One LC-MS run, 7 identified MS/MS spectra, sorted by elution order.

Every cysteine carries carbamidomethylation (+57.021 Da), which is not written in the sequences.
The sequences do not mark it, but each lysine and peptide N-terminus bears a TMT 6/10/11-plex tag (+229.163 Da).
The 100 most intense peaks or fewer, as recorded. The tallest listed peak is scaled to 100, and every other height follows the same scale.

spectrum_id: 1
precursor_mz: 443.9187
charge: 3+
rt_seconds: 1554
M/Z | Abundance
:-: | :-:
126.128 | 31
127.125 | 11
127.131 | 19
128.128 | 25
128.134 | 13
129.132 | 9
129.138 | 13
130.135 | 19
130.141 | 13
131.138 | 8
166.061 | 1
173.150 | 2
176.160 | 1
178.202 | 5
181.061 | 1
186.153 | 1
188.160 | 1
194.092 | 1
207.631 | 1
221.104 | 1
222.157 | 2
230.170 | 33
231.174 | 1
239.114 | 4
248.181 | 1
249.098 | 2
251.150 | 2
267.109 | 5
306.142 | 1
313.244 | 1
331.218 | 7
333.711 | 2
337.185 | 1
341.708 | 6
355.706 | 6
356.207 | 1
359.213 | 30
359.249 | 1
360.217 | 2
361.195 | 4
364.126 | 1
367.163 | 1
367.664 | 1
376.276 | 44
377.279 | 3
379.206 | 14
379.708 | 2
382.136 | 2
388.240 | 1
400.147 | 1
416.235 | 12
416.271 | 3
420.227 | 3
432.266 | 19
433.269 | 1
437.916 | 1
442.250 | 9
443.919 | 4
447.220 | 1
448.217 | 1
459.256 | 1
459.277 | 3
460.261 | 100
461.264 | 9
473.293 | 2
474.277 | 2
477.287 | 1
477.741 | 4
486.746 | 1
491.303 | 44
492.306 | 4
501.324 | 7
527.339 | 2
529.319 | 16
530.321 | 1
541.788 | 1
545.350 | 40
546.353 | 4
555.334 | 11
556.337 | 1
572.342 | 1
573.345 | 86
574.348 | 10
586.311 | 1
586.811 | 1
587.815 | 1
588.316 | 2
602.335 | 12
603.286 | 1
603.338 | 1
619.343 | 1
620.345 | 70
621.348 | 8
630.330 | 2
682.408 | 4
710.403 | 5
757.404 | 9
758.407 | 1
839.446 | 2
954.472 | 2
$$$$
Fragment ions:
376.276 → y(1) +K
491.303 → y(2) +D
620.345 → y(3) +E
757.404 → y(4) +H
379.206 → y(4)++
359.213 → b(1) +E
460.261 → b(2) +T
573.345 → b(3) +L
710.403 → b(4) +H
355.706 → b(4)++
839.446 → b(5) +E
420.227 → b(5)++
954.472 → b(6) +D
477.741 → b(6)++
359.249 → y(1)-NH3
473.293 → y(2)-H2O
474.277 → y(2)-NH3
602.335 → y(3)-H2O
442.250 → b(2)-H2O
555.334 → b(3)-H2O
331.218 → a(1)
432.266 → a(2)
545.350 → a(3)
682.408 → a(4)
437.916 → parent-H2O+++
443.919 → parent+++
239.114 → internal HE-CO
249.098 → internal HE-H2O
251.150 → internal LH
267.109 → internal HE
364.126 → internal HED-H2O
382.136 → internal HED
230.170 → whole tag
126.128 → tag reporter
127.125 → tag reporter
127.131 → tag reporter
128.128 → tag reporter
128.134 → tag reporter
129.132 → tag reporter
129.138 → tag reporter
130.135 → tag reporter
130.141 → tag reporter
131.138 → tag reporter
231.174 → whole tag iso1
356.207 → b(4)++ iso1
360.217 → b(1) iso1
377.279 → y(1) iso1
379.708 → y(4)++ iso1
433.269 → a(2) iso1
461.264 → b(2) iso1
492.306 → y(2) iso1
546.353 → a(3) iso1
556.337 → b(3)-H2O iso1
574.348 → b(3) iso1
603.338 → y(3)-H2O iso1
621.348 → y(3) iso1
758.407 → y(4) iso1
Ranked matches:
- ETLHEDK (99%)

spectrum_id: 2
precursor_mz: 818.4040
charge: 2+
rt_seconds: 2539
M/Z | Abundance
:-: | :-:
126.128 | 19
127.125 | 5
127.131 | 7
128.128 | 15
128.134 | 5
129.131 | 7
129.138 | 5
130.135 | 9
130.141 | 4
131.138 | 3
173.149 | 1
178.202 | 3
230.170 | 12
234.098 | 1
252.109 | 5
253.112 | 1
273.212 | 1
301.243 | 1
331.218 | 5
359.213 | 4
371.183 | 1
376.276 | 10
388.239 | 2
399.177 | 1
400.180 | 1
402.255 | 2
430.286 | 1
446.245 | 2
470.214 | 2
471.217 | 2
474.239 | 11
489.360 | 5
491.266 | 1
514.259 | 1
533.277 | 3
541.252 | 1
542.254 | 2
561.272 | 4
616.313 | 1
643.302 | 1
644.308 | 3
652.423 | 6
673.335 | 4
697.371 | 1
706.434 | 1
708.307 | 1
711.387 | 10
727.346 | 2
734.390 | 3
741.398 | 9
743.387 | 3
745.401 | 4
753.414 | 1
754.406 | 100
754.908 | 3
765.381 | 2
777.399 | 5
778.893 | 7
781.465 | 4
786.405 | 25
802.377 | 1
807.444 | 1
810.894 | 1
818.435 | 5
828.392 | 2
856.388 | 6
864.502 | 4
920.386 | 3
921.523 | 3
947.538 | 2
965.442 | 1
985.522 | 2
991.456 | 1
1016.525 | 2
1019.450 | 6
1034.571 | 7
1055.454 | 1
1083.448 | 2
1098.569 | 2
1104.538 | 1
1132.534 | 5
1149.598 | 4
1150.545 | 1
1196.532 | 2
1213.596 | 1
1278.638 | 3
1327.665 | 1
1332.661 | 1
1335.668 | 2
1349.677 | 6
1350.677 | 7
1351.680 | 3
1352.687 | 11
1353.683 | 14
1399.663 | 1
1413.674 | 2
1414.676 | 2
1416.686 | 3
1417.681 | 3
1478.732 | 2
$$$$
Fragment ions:
376.276 → y(1) +K
489.360 → y(2) +L
652.423 → y(3) +Y
781.465 → y(4) +E
359.213 → b(1) +E
474.239 → b(2) +D
561.272 → b(3) +S
708.307 → b(4) +M[Oxidation]
864.502 → y(5)-CH4SO
1098.569 → y(7)-CH4SO
1213.596 → y(8)-CH4SO
644.308 → b(4)-CH4SO
920.386 → b(6)-CH4SO
1083.448 → b(7)-CH4SO
1196.532 → b(8)-CH4SO
331.218 → a(1)
446.245 → a(2)
533.277 → a(3)
786.405 → parent-CH4SO++
230.170 → whole tag
126.128 → tag reporter
127.125 → tag reporter
127.131 → tag reporter
128.128 → tag reporter
128.134 → tag reporter
129.131 → tag reporter
129.138 → tag reporter
130.135 → tag reporter
130.141 → tag reporter
131.138 → tag reporter
Ranked matches:
- EDSM[Oxidation]M[Oxidation]EYLK (90%)

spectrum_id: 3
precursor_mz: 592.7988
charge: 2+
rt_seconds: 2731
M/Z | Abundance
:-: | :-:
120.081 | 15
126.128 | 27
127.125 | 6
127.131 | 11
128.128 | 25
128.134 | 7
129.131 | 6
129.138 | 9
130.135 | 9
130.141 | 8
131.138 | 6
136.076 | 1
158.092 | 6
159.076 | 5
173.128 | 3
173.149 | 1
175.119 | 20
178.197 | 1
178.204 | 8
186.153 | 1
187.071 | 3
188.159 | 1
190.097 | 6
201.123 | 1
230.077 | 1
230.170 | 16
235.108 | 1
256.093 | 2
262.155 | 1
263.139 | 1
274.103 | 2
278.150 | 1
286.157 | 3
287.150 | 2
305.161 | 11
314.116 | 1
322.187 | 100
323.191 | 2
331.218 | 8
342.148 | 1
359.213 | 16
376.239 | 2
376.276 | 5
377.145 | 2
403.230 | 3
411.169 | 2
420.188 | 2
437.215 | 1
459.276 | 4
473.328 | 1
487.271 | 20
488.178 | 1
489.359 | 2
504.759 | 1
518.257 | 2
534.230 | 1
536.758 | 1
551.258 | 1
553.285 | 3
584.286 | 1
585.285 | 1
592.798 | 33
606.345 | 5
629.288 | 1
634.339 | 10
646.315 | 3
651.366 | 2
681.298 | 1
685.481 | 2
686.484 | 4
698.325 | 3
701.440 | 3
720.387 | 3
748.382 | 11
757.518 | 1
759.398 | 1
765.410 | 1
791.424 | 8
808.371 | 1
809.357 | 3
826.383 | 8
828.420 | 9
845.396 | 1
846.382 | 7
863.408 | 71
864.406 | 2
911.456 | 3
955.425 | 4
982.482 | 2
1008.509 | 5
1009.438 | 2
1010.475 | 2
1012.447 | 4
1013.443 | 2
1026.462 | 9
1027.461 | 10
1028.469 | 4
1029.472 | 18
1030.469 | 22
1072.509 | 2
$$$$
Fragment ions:
175.119 → y(1) +R
322.187 → y(2) +F
437.215 → y(3) +D
551.258 → y(4) +N
698.325 → y(5) +F
826.383 → y(6) +Q
359.213 → b(1) +E
487.271 → b(2) +Q
634.339 → b(3) +F
748.382 → b(4) +N
863.408 → b(5) +D
1010.475 → b(6) +F
158.092 → y(1)-NH3
305.161 → y(2)-NH3
420.188 → y(3)-NH3
534.230 → y(4)-NH3
681.298 → y(5)-NH3
808.371 → y(6)-H2O
809.357 → y(6)-NH3
845.396 → b(5)-H2O
846.382 → b(5)-NH3
331.218 → a(1)
459.276 → a(2)
606.345 → a(3)
720.387 → a(4)
982.482 → a(6)
584.286 → parent-NH3++
592.798 → parent++
230.077 → internal ND
377.145 → internal FND
120.081 → imm F
230.170 → whole tag
126.128 → tag reporter
127.125 → tag reporter
127.131 → tag reporter
128.128 → tag reporter
128.134 → tag reporter
129.131 → tag reporter
129.138 → tag reporter
130.135 → tag reporter
130.141 → tag reporter
131.138 → tag reporter
323.191 → y(2) iso1
864.406 → b(5) iso1
Ranked matches:
- EQFNDFR (99%)

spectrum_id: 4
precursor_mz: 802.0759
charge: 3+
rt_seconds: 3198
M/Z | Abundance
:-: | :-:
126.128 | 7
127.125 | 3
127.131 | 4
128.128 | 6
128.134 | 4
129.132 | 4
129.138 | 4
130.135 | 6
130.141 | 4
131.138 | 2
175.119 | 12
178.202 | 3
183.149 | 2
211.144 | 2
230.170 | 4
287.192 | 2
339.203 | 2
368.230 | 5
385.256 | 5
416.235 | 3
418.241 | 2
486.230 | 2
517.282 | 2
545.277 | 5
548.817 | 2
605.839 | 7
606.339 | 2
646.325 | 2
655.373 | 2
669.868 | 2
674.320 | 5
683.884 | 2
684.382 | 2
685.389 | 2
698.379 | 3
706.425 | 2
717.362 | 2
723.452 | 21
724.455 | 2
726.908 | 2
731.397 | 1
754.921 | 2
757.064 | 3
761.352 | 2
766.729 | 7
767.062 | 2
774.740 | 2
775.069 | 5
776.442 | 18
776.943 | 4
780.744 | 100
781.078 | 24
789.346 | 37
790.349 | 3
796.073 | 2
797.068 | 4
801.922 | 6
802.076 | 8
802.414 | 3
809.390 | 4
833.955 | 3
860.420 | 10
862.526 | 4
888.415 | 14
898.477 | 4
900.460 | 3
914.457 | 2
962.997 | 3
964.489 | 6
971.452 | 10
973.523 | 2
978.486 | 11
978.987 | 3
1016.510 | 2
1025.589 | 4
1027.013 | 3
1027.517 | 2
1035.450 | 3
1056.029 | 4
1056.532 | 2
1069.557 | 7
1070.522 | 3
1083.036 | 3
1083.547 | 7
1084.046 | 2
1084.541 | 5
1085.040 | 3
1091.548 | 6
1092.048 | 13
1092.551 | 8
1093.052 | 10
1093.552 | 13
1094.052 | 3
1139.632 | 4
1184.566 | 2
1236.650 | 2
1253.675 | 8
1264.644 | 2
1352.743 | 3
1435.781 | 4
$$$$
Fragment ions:
175.119 → y(1) +R
385.256 → y(3) +PL
723.452 → y(6) +PLQ
287.192 → b(1) +G
416.235 → b(2) +E
545.277 → b(3) +E
674.320 → b(4) +E
789.346 → b(5) +D
888.415 → b(6) +V
1035.450 → b(7) +M[Oxidation]
368.230 → y(3)-NH3
706.425 → y(6)-NH3
862.526 → y(7)-NH3
1025.589 → y(8)-NH3
1139.632 → y(9)-NH3
1253.675 → y(10)-NH3
1352.743 → y(11)-NH3
971.452 → b(7)-CH4SO
1070.522 → b(8)-CH4SO
1184.566 → b(9)-CH4SO
517.282 → a(3)
646.325 → a(4)
761.352 → a(5)
860.420 → a(6)
780.744 → parent-CH4SO+++
796.073 → parent-H2O+++
802.076 → parent+++
339.203 → internal PLQ
230.170 → whole tag
126.128 → tag reporter
127.125 → tag reporter
127.131 → tag reporter
128.128 → tag reporter
128.134 → tag reporter
129.132 → tag reporter
129.138 → tag reporter
130.135 → tag reporter
130.141 → tag reporter
131.138 → tag reporter
724.455 → y(6) iso1
781.078 → parent-CH4SO+++ iso1
790.349 → b(5) iso1
802.414 → parent+++ iso1
Ranked matches:
- GEEEDVM[Oxidation]VNNYRPLQPLR (99%)

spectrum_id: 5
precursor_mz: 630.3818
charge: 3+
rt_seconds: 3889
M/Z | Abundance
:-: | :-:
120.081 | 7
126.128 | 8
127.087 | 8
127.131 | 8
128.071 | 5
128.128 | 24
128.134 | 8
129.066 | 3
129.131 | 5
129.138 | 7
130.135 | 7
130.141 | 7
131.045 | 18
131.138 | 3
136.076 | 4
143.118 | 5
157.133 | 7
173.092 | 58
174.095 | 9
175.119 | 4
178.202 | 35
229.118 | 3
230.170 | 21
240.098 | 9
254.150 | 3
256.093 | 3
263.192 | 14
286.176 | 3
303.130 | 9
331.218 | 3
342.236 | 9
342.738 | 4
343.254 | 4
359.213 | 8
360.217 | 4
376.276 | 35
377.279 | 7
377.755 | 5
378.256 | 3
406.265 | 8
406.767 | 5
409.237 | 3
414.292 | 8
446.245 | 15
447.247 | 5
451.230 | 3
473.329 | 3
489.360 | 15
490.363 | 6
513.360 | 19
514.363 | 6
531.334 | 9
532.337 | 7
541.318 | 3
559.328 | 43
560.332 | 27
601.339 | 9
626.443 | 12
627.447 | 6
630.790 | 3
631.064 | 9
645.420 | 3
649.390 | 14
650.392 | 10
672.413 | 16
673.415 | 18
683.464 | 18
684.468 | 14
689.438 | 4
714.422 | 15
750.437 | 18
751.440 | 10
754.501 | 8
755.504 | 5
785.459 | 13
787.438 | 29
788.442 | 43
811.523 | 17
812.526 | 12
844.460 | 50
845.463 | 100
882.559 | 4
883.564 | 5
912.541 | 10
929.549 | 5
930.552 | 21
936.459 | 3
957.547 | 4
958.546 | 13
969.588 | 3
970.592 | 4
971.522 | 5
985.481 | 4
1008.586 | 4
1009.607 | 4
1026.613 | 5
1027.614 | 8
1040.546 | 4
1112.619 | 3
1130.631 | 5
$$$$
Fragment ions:
376.276 → y(1) +K
489.360 → y(2) +I
649.390 → y(3) +C
750.437 → y(4) +T
343.254 → b(1) +I
414.292 → b(2) +A
513.360 → b(3) +V
626.443 → b(4) +I
683.464 → b(5) +G
754.501 → b(6) +A
811.523 → b(7) +G
882.559 → b(8) +A
969.588 → b(9) +S
1026.613 → b(10) +G
230.170 → whole tag
126.128 → tag reporter
127.131 → tag reporter
128.128 → tag reporter
128.134 → tag reporter
129.131 → tag reporter
129.138 → tag reporter
130.135 → tag reporter
130.141 → tag reporter
131.138 → tag reporter
377.279 → y(1) iso1
490.363 → y(2) iso1
514.363 → b(3) iso1
627.447 → b(4) iso1
650.392 → y(3) iso1
684.468 → b(5) iso1
751.440 → y(4) iso1
755.504 → b(6) iso1
812.526 → b(7) iso1
883.564 → b(8) iso1
Ranked matches:
- IAVIGAGASGLTCIK (99%)

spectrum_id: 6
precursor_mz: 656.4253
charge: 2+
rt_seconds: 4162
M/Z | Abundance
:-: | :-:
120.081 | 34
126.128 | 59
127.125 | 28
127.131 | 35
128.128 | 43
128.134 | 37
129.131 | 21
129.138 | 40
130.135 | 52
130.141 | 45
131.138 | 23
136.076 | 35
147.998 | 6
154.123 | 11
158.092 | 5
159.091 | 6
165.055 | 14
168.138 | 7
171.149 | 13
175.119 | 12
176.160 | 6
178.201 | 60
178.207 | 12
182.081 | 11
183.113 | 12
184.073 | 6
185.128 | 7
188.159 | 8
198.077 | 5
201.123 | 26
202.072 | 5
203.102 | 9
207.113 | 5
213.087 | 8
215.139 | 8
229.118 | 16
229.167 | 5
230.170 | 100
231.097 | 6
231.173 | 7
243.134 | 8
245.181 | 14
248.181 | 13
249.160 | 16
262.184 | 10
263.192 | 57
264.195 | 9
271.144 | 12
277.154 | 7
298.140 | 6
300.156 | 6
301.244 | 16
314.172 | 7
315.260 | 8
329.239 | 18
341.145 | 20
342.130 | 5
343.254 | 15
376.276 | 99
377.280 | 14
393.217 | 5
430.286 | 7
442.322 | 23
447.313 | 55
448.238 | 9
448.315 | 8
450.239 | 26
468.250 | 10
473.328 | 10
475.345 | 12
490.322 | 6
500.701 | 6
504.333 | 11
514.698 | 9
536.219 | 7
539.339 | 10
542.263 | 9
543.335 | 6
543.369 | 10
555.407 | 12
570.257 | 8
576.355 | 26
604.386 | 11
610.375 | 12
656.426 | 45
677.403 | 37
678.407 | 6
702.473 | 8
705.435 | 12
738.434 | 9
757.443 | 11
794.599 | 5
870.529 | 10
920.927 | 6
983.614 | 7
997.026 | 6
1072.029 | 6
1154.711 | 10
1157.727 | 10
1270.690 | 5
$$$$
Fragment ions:
376.276 → y(1) +K
539.339 → y(2) +Y
610.375 → y(3) +A
757.443 → y(4) +F
870.529 → y(5) +I
983.614 → y(6) +L
329.239 → b(1) +V
442.322 → b(2) +L
555.407 → b(3) +I
702.473 → b(4) +F
301.244 → a(1)
656.426 → parent++
120.081 → imm F
136.076 → imm Y
230.170 → whole tag
126.128 → tag reporter
127.125 → tag reporter
127.131 → tag reporter
128.128 → tag reporter
128.134 → tag reporter
129.131 → tag reporter
129.138 → tag reporter
130.135 → tag reporter
130.141 → tag reporter
131.138 → tag reporter
231.173 → whole tag iso1
377.280 → y(1) iso1
Ranked matches:
- VLIFAYK (99%)

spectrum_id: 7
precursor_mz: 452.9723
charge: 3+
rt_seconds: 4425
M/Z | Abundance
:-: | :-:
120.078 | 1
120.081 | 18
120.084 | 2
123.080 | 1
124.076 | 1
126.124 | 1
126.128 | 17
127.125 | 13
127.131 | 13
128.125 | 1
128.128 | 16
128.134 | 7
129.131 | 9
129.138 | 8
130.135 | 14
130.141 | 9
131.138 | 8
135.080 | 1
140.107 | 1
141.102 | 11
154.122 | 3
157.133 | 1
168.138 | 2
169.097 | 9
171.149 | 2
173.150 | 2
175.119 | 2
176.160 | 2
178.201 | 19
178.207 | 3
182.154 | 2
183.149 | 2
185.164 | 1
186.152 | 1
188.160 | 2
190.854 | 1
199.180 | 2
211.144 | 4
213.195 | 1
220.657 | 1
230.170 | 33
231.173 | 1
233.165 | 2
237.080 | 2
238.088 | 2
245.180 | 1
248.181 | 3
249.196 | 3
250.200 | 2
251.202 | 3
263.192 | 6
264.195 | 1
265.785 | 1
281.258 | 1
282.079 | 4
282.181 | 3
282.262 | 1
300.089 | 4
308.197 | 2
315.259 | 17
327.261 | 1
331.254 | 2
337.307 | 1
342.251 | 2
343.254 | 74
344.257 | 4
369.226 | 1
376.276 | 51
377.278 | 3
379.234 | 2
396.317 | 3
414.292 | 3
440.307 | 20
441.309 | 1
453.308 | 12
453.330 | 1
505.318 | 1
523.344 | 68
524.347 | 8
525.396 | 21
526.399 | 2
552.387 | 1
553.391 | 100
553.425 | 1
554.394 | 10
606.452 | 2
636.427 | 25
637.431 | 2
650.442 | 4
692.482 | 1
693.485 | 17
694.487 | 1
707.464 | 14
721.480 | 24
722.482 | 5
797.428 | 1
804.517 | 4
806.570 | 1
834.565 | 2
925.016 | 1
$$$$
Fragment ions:
376.276 → y(1) +K
523.344 → y(2) +F
636.427 → y(3) +L
707.464 → y(4) +A
804.517 → y(5) +P
343.254 → b(1) +L
440.307 → b(2) +P
553.391 → b(3) +L
650.442 → b(4) +P
721.480 → b(5) +A
834.565 → b(6) +L
315.259 → a(1)
525.396 → a(3)
693.485 → a(5)
806.570 → a(6)
141.102 → internal PA-CO
169.097 → internal PA
183.149 → internal PL-CO
211.144 → internal PL
282.181 → internal LPA
308.197 → internal PLP
379.234 → internal PLPA
120.081 → imm F
230.170 → whole tag
126.124 → tag reporter
126.128 → tag reporter
127.125 → tag reporter
127.131 → tag reporter
128.125 → tag reporter
128.128 → tag reporter
128.134 → tag reporter
129.131 → tag reporter
129.138 → tag reporter
130.135 → tag reporter
130.141 → tag reporter
131.138 → tag reporter
231.173 → whole tag iso1
344.257 → b(1) iso1
377.278 → y(1) iso1
441.309 → b(2) iso1
524.347 → y(2) iso1
526.399 → a(3) iso1
554.394 → b(3) iso1
637.431 → y(3) iso1
694.487 → a(5) iso1
722.482 → b(5) iso1
Ranked matches:
- LPLPALFK (99%)

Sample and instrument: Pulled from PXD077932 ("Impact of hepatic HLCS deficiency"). Sample organism: Mus musculus. Study of how liver-specific loss of the biotin ligase Hlcs, which removes all biotin-dependent carboxylation, changes the liver proteome. Livers of 24 h fasted Hlcs floxed mice injected with eGFP (control) or iCre virus were pooled in one TMT 10-plex set and fractionated into 24 fractions. Conditions of this sample: run type: fraction series; material: liver; genotype: Hlcs floxed; time: 24 h fasted; tmt mix: eGFP-injected control and iCre-injected Hlcs liver knockout; fraction: 23. The peptides come from proteins digested with trypsin. Peptides were fragmented with HCD and the spectra were recorded on Orbitrap Fusion Lumos.